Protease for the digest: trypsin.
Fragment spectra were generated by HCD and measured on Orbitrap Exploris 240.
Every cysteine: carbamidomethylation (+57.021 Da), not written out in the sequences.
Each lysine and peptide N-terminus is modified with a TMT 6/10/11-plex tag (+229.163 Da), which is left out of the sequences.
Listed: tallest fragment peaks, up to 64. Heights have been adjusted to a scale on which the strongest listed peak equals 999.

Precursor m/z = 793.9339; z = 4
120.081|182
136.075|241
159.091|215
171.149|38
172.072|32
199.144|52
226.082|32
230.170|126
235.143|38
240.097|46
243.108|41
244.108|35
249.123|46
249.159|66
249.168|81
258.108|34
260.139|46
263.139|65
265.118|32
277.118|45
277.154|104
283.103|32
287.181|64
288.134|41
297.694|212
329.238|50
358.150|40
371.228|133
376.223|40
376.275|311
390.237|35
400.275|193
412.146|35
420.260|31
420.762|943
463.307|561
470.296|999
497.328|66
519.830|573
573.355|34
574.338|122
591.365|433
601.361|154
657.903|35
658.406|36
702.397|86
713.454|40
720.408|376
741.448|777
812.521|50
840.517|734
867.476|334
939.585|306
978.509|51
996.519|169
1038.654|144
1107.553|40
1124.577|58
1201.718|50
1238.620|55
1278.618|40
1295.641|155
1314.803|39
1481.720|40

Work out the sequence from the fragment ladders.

The precursor at m/z 793.9339 with charge 4+ has a neutral mass of 3171.706 Da.

y ions, from the C-terminus, starting at water plus a proton (19.018):
y1 376.275: +357.257 = K(+229.16)
y2 463.307: +87.032 = S
y3 591.365: +128.058 = Q
y4 720.408: +129.043 = E
y5 867.476: +147.068 = F
y6 996.519: +129.043 = E
y7 1124.577: +128.058 = Q
y8 1238.620: +114.043 = N
y9 1295.641: +57.021 = G
y10 1481.720: +186.079 = W
Interval from the last y ion to the full peptide (MH+): 1690.99 = a stretch of undetermined residues

The b ladder begins at 1.007 (a proton) and is read from the N-terminus:
b1 329.238: +328.231 = V with the terminal +229.16
b2 400.275: +71.037 = A
b3 497.328: +97.053 = P
b5 741.448: +244.120 = a gap that could be F + P, or L/I + M
b6 840.517: +99.069 = V
b7 939.585: +99.068 = V
b8 1038.654: +99.069 = V
b9 1201.718: +163.064 = Y
b10 1314.803: +113.085 = L/I

From b 1314.803, y 1481.720 and the neutral mass: 377.20 = a stretch of undetermined residues

Sequence with mass gaps: VAP{244.120}VVVYL{377.20}WGNQEFEQSK. L = Leu or Ile.

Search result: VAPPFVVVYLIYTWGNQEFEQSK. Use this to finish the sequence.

Gap 244.120 -> PF (244.121)
Gap 377.20 -> IYT (377.195)
Its calculated mass is 3171.705 Da, and the precursor gives 3171.706.

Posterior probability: 0.99
Peak identities: [(120.081, "F immonium"), (136.075, "Y immonium"), (159.091, "W immonium"), (171.149, "int(VV-CO)"), (172.072, "int(GN)"), (199.144, "int(VV)"), (230.170, "cleaved tag"), (235.143, "int(VY-CO)"), (240.097, "int(QE-H2O)"), (243.108, "int(NQ)"), (244.108, "int(WG)"), (249.123, "int(EF-CO)"), (249.159, "int(YL-CO)"), (258.108, "int(QE)"), (260.139, "int(TW-CO)"), (263.139, "int(VY)"), (265.118, "int(YT)"), (277.118, "int(EF)"), (277.154, "int(YL)"), (287.181, "y3-H2O++"), (288.134, "int(TW)"), (329.238, "b1"), (358.150, "int(WGN)"), (376.223, "int(VYL)"), (376.275, "y1"), (390.237, "int(YLI)"), (400.275, "b2"), (463.307, "y2"), (497.328, "b3"), (573.355, "y3-H2O"), (574.338, "y3-NH3"), (591.365, "y3"), (702.397, "y4-H2O"), (713.454, "a5"), (720.408, "y4"), (741.448, "b5"), (812.521, "a6"), (840.517, "b6"), (867.476, "y5"), (939.585, "b7"), (978.509, "y6-H2O"), (996.519, "y6"), (1038.654, "b8"), (1107.553, "y7-NH3"), (1124.577, "y7"), (1201.718, "b9"), (1238.620, "y8"), (1278.618, "y9-NH3"), (1295.641, "y9"), (1314.803, "b10"), (1481.720, "y10")]